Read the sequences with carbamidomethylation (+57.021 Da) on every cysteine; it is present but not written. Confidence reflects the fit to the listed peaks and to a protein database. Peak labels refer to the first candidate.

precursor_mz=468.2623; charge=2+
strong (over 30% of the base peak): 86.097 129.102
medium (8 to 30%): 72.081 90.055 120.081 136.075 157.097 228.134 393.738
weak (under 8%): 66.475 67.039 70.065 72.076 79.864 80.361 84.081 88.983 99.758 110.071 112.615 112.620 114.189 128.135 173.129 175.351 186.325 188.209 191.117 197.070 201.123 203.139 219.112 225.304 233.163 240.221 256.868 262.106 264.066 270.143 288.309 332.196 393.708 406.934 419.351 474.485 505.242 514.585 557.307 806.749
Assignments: y1 +A (90.06); y2 +L (203.14); b2 +GV (157.10); b3 +A (228.13); a2 (129.10); internal-SL-CO (173.13); internal-AF-CO (191.12); internal-SL (201.12); internal-AF (219.11); internal-AFL (332.20); V immonium (72.08); L/I immonium (86.10); F immonium (120.08)
Peptide candidates:
* GVAFLASSLA	90%
Calculated mass: 934.5124 Da
Mass error: -2.5 ppm
Explained intensity: 58%
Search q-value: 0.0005

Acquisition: Sample: Schistosoma mansoni. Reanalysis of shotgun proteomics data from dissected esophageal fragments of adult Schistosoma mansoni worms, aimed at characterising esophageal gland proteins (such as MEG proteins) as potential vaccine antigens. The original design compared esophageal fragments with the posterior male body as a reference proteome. Digest: trypsin. MS instrument: Q Exactive HF.